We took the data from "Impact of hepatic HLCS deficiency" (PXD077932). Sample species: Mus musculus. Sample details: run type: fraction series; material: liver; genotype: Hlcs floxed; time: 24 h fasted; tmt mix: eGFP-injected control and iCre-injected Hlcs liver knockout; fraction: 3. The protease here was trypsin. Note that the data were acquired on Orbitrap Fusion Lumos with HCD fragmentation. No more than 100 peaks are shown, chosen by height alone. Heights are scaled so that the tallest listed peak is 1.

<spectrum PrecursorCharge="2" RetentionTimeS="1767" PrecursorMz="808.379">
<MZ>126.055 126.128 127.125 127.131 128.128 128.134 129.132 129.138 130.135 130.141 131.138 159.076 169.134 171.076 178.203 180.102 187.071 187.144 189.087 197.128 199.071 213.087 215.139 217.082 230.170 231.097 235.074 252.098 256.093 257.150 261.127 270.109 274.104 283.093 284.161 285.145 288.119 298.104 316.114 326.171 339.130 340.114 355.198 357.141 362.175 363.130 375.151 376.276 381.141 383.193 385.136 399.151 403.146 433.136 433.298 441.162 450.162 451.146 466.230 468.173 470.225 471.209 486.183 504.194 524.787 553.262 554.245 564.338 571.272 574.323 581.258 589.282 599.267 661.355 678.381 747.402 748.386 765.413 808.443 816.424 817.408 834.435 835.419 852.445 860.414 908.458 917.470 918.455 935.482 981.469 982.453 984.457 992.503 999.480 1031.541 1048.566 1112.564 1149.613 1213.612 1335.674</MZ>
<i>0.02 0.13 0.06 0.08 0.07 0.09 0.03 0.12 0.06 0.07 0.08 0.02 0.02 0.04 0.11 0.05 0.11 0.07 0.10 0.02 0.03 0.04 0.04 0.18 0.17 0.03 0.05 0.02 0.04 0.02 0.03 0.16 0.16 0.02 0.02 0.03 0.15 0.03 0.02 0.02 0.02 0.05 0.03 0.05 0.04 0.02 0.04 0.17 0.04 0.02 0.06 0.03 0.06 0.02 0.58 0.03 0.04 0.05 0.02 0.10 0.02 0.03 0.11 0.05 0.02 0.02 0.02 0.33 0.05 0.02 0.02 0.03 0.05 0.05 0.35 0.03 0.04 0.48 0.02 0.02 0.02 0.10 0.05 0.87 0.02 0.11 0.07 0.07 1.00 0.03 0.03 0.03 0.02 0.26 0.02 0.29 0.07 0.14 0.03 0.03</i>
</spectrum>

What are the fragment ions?
y(7)-64 935.482; y(6) 852.445; y(2) 433.298; y(5) 765.413; y(4) 678.381; y(3) 564.338; y(8)-64 1048.566; y(7) 999.480; b(2) 217.082; y(1) 376.276; whole tag 230.170; b(3) 274.104; int GET-18 270.109; int GET 288.119; y(9)-64 1149.613; tag reporter 126.128; tag reporter 129.138; b(5)-18 486.183; int EG 187.071; y(6)-18 834.435; a(2) 189.087; tag reporter 128.134; tag reporter 127.131; tag reporter 131.138; y(8) 1112.564; tag reporter 130.141; int TI-28 187.144; tag reporter 128.128; tag reporter 130.135; b(4)-18 385.136; b(4) 403.146; tag reporter 127.125; int M[Oxidation]S 235.074; y(6)-17 835.419; b(5) 504.194; y(4)-17 661.355; b(6)-18 599.267; b(3)-18 256.093; int TIM[Oxidation] 362.175; int TI 215.139; y(5)-17 748.386; int ET-18 213.087; a(4) 375.151; tag reporter 129.132; int ET 231.097; y(5)-18 747.402; y(9) 1213.612; b(2)-18 199.071; int IM[Oxidation] 261.127; int EGE-18 298.104; y(11)-64 1335.674; y(7)-18 981.469; y(7)-17 982.453; int EGE 316.114; int EG-28 159.076; int TI-18 197.128

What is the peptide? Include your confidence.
{"SEGETIM[Oxidation]SSNMGK[TMT6plex]": "99%"}

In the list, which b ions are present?
b2, b3, b4 and b5.

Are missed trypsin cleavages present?
Zero.

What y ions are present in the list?
y1, y2, y3, y4, y5, y6, y7, y8 and y9.